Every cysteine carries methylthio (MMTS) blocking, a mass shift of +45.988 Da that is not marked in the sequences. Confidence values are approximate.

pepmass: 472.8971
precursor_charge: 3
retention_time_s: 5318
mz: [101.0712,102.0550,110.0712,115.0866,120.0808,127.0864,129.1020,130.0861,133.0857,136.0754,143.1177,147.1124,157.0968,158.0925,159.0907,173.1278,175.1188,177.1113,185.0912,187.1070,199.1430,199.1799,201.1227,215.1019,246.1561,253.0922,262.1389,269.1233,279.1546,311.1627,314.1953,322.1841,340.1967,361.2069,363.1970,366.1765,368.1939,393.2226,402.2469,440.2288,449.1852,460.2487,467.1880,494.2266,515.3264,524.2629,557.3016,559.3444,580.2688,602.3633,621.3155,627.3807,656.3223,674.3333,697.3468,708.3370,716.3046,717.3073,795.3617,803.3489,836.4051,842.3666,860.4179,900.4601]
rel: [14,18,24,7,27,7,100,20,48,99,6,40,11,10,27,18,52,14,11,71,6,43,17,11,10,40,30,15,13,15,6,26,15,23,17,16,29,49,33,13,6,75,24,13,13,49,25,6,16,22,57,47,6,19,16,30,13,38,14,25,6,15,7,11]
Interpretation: EGWIKPCPPSTR - fairly confident
Modifications: only the fixed ones
Precursor error: +0.3 ppm
Bond coverage: 5 of 11
Source protein: Glutamate synthase [NADH] (GLT1, Q12680)
Taxon: Saccharomyces cerevisiae
Fragment matches: 102.0550 (a1), 158.0925 (y1-NH3), 159.0907 (imm(W)), 175.1188 (y1), 279.1546 (y5^2), 363.1970 (y3), 460.2487 (y4), 557.3016 (y5), 803.3489 (y7), 842.3666 (b7-H2O)
Apparently also in the isolation window: DVDHIQSPMFAR, charge 3, m/z 472.56; its peaks: 215.1019 (b2), 246.1561 (y2), 393.2226 (y3), 467.1880 (b4), 524.2629 (y4), 580.2688 (b5), 621.3155 (y5), 795.3617 (b7), 836.4051 (y7)

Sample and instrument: Sample species: Saccharomyces cerevisiae. Sample details: material: whole cell lysate, affinity pulldown eluate; medium: YPD; time: mid-exponential phase. Digestion protease: trypsin. The mass spectrometer was Q Exactive.